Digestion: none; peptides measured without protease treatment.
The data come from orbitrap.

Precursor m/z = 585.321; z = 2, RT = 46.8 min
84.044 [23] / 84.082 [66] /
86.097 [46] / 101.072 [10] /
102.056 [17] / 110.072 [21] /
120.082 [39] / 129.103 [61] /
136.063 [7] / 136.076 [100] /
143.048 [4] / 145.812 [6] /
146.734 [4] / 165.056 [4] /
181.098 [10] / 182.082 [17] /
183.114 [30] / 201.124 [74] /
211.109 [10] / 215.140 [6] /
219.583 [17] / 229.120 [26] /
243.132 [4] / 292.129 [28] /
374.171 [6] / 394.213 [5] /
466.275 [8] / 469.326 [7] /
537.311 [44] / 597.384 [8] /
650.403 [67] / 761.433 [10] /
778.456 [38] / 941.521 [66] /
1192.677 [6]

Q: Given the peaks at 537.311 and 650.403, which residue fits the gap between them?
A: The gap equals 113.092 and corresponds to leucine or isoleucine (L/I), which has a residue mass of 113.084.

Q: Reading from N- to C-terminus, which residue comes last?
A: The residue is tyrosine (Y).

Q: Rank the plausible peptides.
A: EVYQLARKY
Reliability: almost certain
Next best: nothing close

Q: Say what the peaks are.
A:
* 84.04 = immonium E-H2O
* 84.08 = immonium K-NH3
* 86.10 = immonium L/I
* 101.07 = immonium Q
* 102.06 = a1
* 136.08 = immonium Y
* 182.08 = y1
* 201.12 = a2
* 211.11 = b2-H2O
* 229.12 = b2
* 292.13 = internal YQ
* 374.17 = b3-H2O
* 466.28 = y3
* 469.33 = internal LARK
* 537.31 = y4
* 650.40 = y5
* 761.43 = y6-NH3
* 778.46 = y6
* 941.52 = y7

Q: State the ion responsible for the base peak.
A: The peak at m/z 136.076 is assigned to immonium Y, which represents the immonium ion of tyrosine.

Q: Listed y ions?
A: y1, y3, y4, y5, y6 and y7.

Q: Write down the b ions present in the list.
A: b2.

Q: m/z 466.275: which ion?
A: The annotation at m/z 466.275 is y3, which stands for the last 3 residues (RKY), charge 1+.